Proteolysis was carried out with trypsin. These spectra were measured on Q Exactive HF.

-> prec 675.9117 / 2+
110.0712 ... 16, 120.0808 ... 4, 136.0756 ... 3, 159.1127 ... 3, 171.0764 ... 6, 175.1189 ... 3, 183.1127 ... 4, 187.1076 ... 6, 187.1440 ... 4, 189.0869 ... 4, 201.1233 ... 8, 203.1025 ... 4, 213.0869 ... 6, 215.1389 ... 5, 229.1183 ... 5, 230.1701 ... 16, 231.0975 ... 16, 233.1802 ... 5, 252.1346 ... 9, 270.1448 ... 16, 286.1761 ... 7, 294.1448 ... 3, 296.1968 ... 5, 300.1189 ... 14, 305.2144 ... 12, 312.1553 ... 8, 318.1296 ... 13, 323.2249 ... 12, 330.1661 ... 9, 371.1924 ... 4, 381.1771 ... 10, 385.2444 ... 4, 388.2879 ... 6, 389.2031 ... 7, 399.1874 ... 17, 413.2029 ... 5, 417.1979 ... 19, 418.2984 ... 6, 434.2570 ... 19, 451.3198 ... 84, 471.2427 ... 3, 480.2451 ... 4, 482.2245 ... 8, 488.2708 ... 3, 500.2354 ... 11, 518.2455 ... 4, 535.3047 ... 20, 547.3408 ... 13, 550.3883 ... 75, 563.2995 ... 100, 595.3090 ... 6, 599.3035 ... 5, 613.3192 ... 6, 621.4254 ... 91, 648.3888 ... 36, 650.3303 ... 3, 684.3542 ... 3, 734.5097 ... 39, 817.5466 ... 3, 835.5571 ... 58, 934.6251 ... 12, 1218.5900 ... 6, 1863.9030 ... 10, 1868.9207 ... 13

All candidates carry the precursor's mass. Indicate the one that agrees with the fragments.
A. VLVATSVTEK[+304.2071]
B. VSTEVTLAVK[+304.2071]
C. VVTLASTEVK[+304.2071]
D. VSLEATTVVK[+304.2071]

Selected: B, VSTEVTLAVK[+304.2071].

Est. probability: 0.99
Assignments:
  159.1127 a(2)
  171.0764 internal-ST-H2O
  183.1127 internal-VT-H2O
  187.1076 b(2)
  187.1440 internal-TL-CO
  189.0869 internal-ST
  201.1233 internal-VT
  203.1025 internal-TE-CO
  213.0869 internal-TE-H2O
  215.1389 internal-TL
  229.1183 internal-EV
  231.0975 internal-TE
  270.1448 b(3)-H2O
  286.1761 internal-TLA
  300.1189 internal-STE-H2O
  305.2144 whole tag
  312.1553 internal-TEV-H2O
  318.1296 internal-STE
  330.1661 internal-TEV
  385.2444 internal-VTLA
  389.2031 a(4)
  399.1874 b(4)-H2O
  417.1979 b(4)
  451.3198 y(1)
  550.3883 y(2)
  599.3035 b(6)-H2O
  621.4254 y(3)
  734.5097 y(4)
  817.5466 y(5)-H2O
  835.5571 y(5)
  934.6251 y(6)